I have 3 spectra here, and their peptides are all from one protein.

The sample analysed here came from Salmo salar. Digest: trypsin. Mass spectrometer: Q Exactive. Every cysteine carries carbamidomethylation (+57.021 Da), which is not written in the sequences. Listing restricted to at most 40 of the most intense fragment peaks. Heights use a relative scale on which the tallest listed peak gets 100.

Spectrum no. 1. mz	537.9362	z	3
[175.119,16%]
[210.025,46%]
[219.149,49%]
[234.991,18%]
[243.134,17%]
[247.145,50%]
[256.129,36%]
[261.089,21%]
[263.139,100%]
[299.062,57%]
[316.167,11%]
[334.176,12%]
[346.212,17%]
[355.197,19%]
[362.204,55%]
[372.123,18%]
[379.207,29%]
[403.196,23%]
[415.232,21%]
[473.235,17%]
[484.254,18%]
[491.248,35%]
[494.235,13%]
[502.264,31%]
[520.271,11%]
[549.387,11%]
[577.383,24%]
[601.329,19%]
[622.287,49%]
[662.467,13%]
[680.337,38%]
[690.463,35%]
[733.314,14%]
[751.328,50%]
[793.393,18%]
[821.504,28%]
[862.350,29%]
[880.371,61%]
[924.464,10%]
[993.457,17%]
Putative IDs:
- VFVSSVIEEMESQK [high, 99%]
Peak labels: [(362.204, "y3"), (491.248, "y4"), (622.287, "y5"), (751.328, "y6"), (880.371, "y7"), (993.457, "y8"), (247.145, "b2"), (346.212, "b3"), (473.235, "y4-H2O"), (733.314, "y6-H2O"), (415.232, "b4-H2O"), (502.264, "b5-H2O"), (601.329, "b6-H2O"), (219.149, "a2"), (243.134, "int. IE"), (261.089, "int. EM"), (316.167, "int. FVS-H2O"), (334.176, "int. FVS")]

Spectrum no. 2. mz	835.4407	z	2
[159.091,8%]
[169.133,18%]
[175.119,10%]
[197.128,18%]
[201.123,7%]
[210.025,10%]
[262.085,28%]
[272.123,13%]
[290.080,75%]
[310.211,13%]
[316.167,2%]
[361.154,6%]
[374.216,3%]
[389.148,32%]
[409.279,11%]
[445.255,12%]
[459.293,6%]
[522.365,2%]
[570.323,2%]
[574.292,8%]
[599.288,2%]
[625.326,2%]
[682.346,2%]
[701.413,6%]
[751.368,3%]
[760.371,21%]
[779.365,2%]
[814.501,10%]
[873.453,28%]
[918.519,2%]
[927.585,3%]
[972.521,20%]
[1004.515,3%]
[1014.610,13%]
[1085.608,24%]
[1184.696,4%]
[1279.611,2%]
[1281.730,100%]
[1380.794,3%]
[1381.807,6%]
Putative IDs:
- CEVPVLVLWEAAQR [high, 99%]
Peak labels: [(175.119, "y1"), (374.216, "y3"), (445.255, "y4"), (574.292, "y5"), (760.371, "y6"), (873.453, "y7"), (972.521, "y8"), (1085.608, "y9"), (1281.730, "y11"), (1380.794, "y12"), (290.080, "b2"), (389.148, "b3"), (262.085, "a2"), (361.154, "a3"), (169.133, "int. VP-CO"), (197.128, "int. VP"), (272.123, "int. EAA"), (310.211, "int. PVL"), (409.279, "int. VPVL"), (522.365, "int. PVLVL"), (159.091, "imm. W")]

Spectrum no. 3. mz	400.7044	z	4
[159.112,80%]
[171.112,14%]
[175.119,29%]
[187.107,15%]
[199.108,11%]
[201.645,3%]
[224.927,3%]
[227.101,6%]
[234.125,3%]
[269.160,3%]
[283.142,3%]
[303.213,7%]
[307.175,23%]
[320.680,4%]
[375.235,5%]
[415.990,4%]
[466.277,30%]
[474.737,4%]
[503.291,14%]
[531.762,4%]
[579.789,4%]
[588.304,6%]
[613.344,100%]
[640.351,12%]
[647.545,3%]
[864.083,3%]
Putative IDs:
- TPPEINNGHHQSLR [high, 99%]
Peak labels: [(175.119, "y1"), (375.235, "y3"), (503.291, "y4"), (640.351, "y5"), (320.680, "y5++"), (474.737, "y8++"), (531.762, "y9++"), (588.304, "y10++"), (199.108, "b2"), (579.789, "y10-NH3++"), (171.112, "a2")]

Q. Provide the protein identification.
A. Uncharacterized protein (LOC106570873, A0ABM3CXL7).